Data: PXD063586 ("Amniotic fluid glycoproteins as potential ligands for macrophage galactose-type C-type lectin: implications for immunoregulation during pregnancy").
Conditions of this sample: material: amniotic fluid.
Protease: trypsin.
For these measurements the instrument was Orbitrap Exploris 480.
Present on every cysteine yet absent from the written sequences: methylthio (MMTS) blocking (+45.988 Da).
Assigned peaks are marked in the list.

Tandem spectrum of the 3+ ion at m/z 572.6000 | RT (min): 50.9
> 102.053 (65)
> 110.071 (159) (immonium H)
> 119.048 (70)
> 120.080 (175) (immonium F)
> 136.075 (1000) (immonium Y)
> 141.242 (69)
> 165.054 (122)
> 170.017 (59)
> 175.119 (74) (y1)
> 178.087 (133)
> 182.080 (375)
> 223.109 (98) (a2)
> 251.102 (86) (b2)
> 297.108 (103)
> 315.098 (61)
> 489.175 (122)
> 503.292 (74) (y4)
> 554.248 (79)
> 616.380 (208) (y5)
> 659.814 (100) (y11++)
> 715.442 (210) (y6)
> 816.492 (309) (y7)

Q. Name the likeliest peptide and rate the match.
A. YSFCTDHTVLVQTR (confident)